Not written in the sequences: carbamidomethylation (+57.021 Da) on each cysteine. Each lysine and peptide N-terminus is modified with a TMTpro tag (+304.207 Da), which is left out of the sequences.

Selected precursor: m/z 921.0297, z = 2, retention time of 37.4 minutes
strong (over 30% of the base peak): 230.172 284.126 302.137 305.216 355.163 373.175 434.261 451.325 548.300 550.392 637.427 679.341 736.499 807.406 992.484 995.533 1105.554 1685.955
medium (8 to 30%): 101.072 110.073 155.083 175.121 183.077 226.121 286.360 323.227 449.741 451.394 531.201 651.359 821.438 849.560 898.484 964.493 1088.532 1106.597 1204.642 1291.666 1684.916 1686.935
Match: ENMQNAIVSVK - very high
Molecular formula: C67[13C]14H139N17[15N]4O24S
Precursor mass error: +4.1 ppm
Explained intensity: 51%
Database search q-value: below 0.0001
Taxon: Mus musculus
Interpreted peaks:
m/z 451.325: y1
m/z 550.392: y2
m/z 637.427: y3
m/z 736.499: y4
m/z 849.560: y5
m/z 434.261: b1
m/z 548.300: b2
m/z 679.341: b3
m/z 807.406: b4
m/z 992.484: b6
m/z 1105.554: b7
m/z 1204.642: b8
m/z 1291.666: b9
m/z 1088.532: b7-NH3
m/z 651.359: a3
m/z 964.493: a6
m/z 101.072: immonium Q
m/z 305.216: cleaved tag

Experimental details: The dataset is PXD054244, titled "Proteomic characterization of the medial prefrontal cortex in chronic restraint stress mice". The sample derives from Mus musculus. Proteins were cut into peptides with trypsin. Instrument of acquisition: Orbitrap Fusion Lumos.